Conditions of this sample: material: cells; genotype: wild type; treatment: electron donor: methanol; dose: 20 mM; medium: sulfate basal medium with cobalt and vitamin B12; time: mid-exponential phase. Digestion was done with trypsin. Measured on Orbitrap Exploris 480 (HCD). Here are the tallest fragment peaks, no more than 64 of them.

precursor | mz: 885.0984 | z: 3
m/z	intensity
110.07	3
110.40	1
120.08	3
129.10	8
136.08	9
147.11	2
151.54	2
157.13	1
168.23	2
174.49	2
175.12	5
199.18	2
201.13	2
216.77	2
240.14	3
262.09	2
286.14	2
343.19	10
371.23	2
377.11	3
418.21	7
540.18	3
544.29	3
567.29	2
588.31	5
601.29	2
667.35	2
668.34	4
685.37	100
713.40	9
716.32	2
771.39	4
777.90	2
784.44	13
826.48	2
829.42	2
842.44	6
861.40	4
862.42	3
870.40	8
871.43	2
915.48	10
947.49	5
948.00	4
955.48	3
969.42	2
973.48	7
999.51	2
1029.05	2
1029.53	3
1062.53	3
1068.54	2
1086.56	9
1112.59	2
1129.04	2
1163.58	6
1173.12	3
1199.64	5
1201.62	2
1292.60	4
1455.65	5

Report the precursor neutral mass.
2652.273 Da, the result of (m/z minus 1.00728) times 3.

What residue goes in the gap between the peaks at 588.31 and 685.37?
With a residue mass of 97.05, proline (P) matches the gap of 97.06.

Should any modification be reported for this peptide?
Yes. Reportable: oxidation on M15.

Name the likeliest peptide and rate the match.
1. EKLDDAVAMIIYDNM[Oxidation]MVPGINER (firm)

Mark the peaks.
136.08 imm Y
175.12 y1
240.14 b2-H2O
262.09 internal-NM[Oxidation]
286.14 internal-DAV
343.19 y6 2+
371.23 b3
418.21 y3
540.18 internal-YDNM[Oxidation]
588.31 y5
601.29 b5
668.34 y6-NH3
685.37 y6
771.39 b7
784.44 y7
842.44 b8
861.40 b15-NH3 2+
915.48 y8
973.48 b9
1068.54 b10-H2O
1086.56 b10
1199.64 b11

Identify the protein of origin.
Heterodisulfide reductase subunit A (C3Y92_17695, A0A4P6HU23, Solidesulfovibrio carbinolicus), residues 378 to 400.